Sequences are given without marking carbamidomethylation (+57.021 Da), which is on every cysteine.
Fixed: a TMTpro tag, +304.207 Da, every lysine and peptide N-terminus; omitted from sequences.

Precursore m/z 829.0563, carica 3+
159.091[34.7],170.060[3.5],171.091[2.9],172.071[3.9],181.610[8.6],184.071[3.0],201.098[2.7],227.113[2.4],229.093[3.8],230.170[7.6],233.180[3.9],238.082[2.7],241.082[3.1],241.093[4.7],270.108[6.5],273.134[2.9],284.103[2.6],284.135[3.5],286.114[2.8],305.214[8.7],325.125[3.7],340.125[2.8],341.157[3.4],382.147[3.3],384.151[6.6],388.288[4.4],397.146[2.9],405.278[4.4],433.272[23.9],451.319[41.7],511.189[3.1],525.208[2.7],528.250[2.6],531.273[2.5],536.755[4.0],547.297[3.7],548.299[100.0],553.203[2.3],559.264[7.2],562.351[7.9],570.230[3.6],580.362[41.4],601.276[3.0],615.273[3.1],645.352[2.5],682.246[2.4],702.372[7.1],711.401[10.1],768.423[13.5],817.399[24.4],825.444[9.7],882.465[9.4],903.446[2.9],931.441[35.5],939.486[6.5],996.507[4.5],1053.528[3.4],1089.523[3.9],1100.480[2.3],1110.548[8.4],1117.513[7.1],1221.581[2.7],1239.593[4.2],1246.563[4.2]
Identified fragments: {"451.319": "y1", "580.362": "y2", "711.401": "y3", "768.423": "y4", "825.444": "y5", "882.465": "y6", "939.486": "y7", "996.507": "y8", "1053.528": "y9", "1110.548": "y10", "1239.593": "y11", "433.272": "b1", "548.299": "b2", "645.352": "b3", "702.372": "b4", "817.399": "b5", "931.441": "b6", "1117.513": "b7", "1246.563": "b8", "562.351": "y2-H2O", "1221.581": "y11-H2O", "531.273": "b2-NH3", "405.278": "a1", "903.446": "a6", "1089.523": "a7", "172.071": "GGG internal", "229.093": "GGGG internal", "270.108": "DPG internal", "384.151": "PGDN internal", "570.230": "PGDNW internal", "159.091": "immonium W", "305.214": "intact tag"}
Sequences that fit:
- QDPGDNWEEGGGGGGGMEK - near certain
Formula: C91[13C]14H159N25[15N]4O38S; Intensity explained: 80%; Backbone bonds with an ion: 18 of 18; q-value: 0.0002; From protein: Protein CDV3 homolog (CDV3, Q9UKY7); Taxon: Homo sapiens; Order not shown by the fragments: none

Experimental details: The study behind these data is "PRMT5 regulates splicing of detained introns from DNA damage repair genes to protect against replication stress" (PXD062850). The sample comes from Homo sapiens. Experimental condition: material: Merkel cell carcinoma cells. The digesting enzyme was trypsin. Recorded with HCD fragmentation (instrument: Orbitrap Eclipse).